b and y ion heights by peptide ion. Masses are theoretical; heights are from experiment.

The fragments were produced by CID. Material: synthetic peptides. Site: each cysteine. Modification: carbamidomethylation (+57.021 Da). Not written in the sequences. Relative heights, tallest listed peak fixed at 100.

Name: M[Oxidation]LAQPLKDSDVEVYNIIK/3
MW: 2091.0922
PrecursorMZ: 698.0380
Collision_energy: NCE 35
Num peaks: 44
244.166 6 y4^2+
260.197 9 y2
261.127 24 b2
332.164 14 b3
373.281 7 y3
375.231 3 y6^2+
399.731 6 b7^2+
439.753 9 y7^2+
457.244 4 b8^2+
460.222 33 b4
487.324 23 y4
489.287 19 y8^2+
500.760 10 b9^2+
546.800 9 y9^2+
557.275 11 b5
558.274 33 b10^2+
590.316 17 y10^2+
607.808 46 b11^2+
647.830 19 y11^2+
650.387 90 y5
670.359 89 b6
672.329 90 b12^2+
711.877 4 y12^2+
721.863 27 b13^2+
749.456 73 y6
768.419 7 y13^2+
798.454 13 b7
803.395 30 b14^2+
816.946 87 y14^2+
860.417 20 b15^2+
878.498 94 y7
880.975 53 y15^2+
913.481 4 b8
916.959 100 b16^2+
973.036 7 y17^2+
973.501 60 b17^2+
977.567 19 y8
1000.513 4 b9
1092.594 13 y9
1115.540 19 b10
1179.626 7 y10
1214.609 6 b11
1294.652 3 y11
1343.651 3 b12

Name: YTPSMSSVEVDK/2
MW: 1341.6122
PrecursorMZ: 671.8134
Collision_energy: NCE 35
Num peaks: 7
265.118 5 b2
490.251 1 y4
539.758 100 y10^2+
580.244 1 b5
763.383 4 y7
894.424 2 y8
1078.509 27 y10

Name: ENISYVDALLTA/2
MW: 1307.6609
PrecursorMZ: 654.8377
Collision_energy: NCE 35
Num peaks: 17
191.103 11 y2
244.093 2 b2
304.187 12 y3
357.177 8 b3
417.271 6 y4
444.209 5 b4
488.308 8 y5
603.335 100 y6
607.272 22 b5
702.403 48 y7
706.341 88 b6
821.368 11 b7
865.467 11 y8
892.405 15 b8
952.499 9 y9
1005.489 28 b9
1118.573 46 b10

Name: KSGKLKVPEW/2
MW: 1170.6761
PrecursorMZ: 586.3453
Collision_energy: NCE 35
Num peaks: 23
205.097 5 y1
216.134 2 b2
273.156 2 b3
334.140 3 y2
386.224 3 y6^2+
401.251 9 b4
419.779 6 b8^2+
431.193 91 y3
450.271 3 y7^2+
478.782 4 y8^2+
484.300 65 b9^2+
514.335 11 b5
522.298 59 y9^2+
530.261 18 y4
642.430 20 b6
658.356 12 y5
741.498 100 b7
771.440 17 y6
838.551 4 b8
899.535 4 y7
956.556 13 y8
967.594 9 b9
1043.588 33 y9

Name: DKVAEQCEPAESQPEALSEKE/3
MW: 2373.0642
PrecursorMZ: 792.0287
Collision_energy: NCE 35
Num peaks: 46
276.155 5 y2
405.198 2 y3
414.235 3 b4
451.727 20 y8^2+
480.708 1 b8^2+
492.230 25 y4
515.756 2 y9^2+
529.235 2 b9^2+
543.277 9 b5
559.272 5 y10^2+
564.753 3 b10^2+
605.314 10 y5
623.794 6 y11^2+
629.274 20 b11^2+
659.312 3 y12^2+
671.336 6 b6
672.790 13 b12^2+
676.351 10 y6
707.838 31 y13^2+
736.820 75 b13^2+
772.360 6 y14^2+
805.394 3 y7
831.367 5 b7
849.867 3 b15^2+
852.375 6 y15^2+
885.386 15 b16^2+
902.447 100 y8
916.404 7 y16^2+
941.928 52 b17^2+
960.409 19 b8
980.926 6 y17^2+
985.444 9 b18^2+
1016.444 5 y18^2+
1030.505 8 y9
1049.965 23 b19^2+
1057.462 3 b9
1065.978 2 y19^2+
1114.013 9 b20^2+
1117.537 13 y10
1128.499 7 b10
1130.026 5 y20^2+
1246.580 3 y11
1257.542 5 b11
1344.574 2 b12
1414.670 2 y13
1472.632 7 b13

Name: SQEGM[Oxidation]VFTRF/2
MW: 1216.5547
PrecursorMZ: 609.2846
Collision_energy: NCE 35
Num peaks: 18
216.098 32 b2
322.187 23 y2
345.140 19 b3
402.162 3 b4
423.235 46 y3
501.739 7 y8^2+
526.745 72 b9^2+
549.197 12 b5
565.769 5 y9^2+
570.303 86 y4
648.266 19 b6
669.372 36 y5
795.334 14 b7
816.407 12 y6
873.429 65 y7
896.382 7 b8
1002.471 100 y8
1052.483 2 b9

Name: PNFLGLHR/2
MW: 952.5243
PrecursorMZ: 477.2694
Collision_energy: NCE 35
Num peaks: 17
175.119 15 y1
212.103 8 b2
298.187 1 y5^2+
312.178 6 y2
359.171 12 b3
371.722 100 y6^2+
390.214 14 b7^2+
425.262 4 y3
428.743 10 y7^2+
472.255 4 b4
482.283 6 y4
529.277 3 b5
595.367 14 y5
642.361 2 b6
742.436 18 y6
779.420 17 b7
856.479 5 y7

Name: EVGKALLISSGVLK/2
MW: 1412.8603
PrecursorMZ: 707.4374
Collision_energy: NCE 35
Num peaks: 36
229.118 5 b2
260.197 24 y2
286.140 5 b3
352.221 2 y7^2+
356.224 5 b7^2+
359.265 14 y3
412.766 7 b8^2+
414.235 10 b4
416.287 10 y4
456.282 10 b9^2+
465.305 5 y9^2+
485.272 24 b5
499.798 12 b10^2+
500.824 10 y10^2+
503.319 38 y5
528.308 19 b11^2+
564.871 17 y11^2+
577.843 36 b12^2+
590.351 74 y6
593.382 100 y12^2+
598.356 38 b6
634.385 45 b13^2+
642.916 52 y13^2+
711.440 7 b7
816.519 69 y8
824.524 36 b8
911.556 24 b9
929.603 64 y9
998.588 19 b10
1000.640 67 y10
1055.609 21 b11
1128.735 5 y11
1154.678 48 b12
1185.757 12 y12
1267.762 24 b13
1284.825 7 y13

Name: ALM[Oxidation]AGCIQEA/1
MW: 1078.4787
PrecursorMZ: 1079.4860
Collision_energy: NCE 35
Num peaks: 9
403.201 1 b4
460.240 5 y4
620.271 24 y5
677.292 9 y6
733.337 49 b7
748.329 14 y7
861.396 43 b8
895.365 17 y8
990.438 100 b9

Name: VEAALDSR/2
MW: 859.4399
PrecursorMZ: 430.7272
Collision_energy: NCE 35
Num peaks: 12
229.118 45 b2
262.151 13 y2
300.155 12 b3
371.193 9 b4
377.178 13 y3
381.193 1 y7^2+
484.277 6 b5
490.262 19 y4
561.299 18 y5
599.304 8 b6
632.336 100 y6
761.379 5 y7

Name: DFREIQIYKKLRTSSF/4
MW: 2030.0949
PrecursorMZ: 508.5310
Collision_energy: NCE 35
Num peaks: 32
166.086 15 y1
253.118 2 y2
263.103 5 b2
331.169 5 b5^2+
340.150 4 y3
377.217 4 y9^3+
395.198 9 b6^2+
414.912 5 y10^3+
419.204 2 b3
419.743 4 y7^2+
441.198 2 y4
451.740 13 b7^2+
457.598 5 y11^3+
478.942 4 b11^3+
483.790 11 y8^2+
495.293 16 y12^3+
530.975 4 b12^3+
533.272 2 b8^2+
548.246 18 b4
565.322 27 y9^2+
590.340 13 y14^3+
593.669 5 b14^3+
597.299 4 y5
621.864 56 y10^2+
622.679 100 b15^3+
639.363 7 y15^3+
661.330 18 b5
685.893 40 y11^2+
710.383 4 y6
789.389 9 b6
838.478 4 y7
902.473 2 b7

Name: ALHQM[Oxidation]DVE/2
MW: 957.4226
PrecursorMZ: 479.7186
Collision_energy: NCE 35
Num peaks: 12
148.060 24 y1
247.129 6 y2
322.187 3 b3
356.658 9 b6^2+
362.156 3 y3
406.192 86 b7^2+
450.246 2 b4
597.281 6 b5
637.250 2 y5
712.308 16 b6
774.309 2 y6
811.377 100 b7

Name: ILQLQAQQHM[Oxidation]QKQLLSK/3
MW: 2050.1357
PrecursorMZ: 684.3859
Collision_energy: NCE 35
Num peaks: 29
227.175 6 b2
234.145 1 y2
347.229 1 y3
355.234 14 b3
358.737 1 y6^2+
460.313 2 y4
468.318 4 b4
496.284 3 y8^2+
564.813 6 y9^2+
588.372 6 y5
596.377 5 b5
628.843 4 y10^2+
667.414 10 b6
668.346 3 b11^2+
692.872 2 y11^2+
716.466 1 y6
728.390 41 y12^2+
732.393 2 b12^2+
792.420 43 y13^2+
796.422 2 b13^2+
844.525 1 y7
848.962 98 y14^2+
852.964 3 b14^2+
909.506 7 b15^2+
912.991 100 y15^2+
923.531 1 b8
953.022 7 b16^2+
969.533 12 y16^2+
1060.590 1 b9

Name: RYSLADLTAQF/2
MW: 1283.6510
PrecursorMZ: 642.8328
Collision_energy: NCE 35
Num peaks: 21
294.145 33 y2
320.172 3 b2
365.182 13 y3
407.204 3 b3
410.222 4 b7^2+
460.745 28 b8^2+
466.230 18 y4
496.264 26 b9^2+
520.288 11 b4
560.293 100 b10^2+
579.314 11 y5
591.325 22 b5
694.341 8 y6
706.352 16 b6
765.378 4 y7
819.436 58 b7
878.462 1 y8
920.484 63 b8
965.494 3 y9
991.521 74 b9
1119.579 13 b10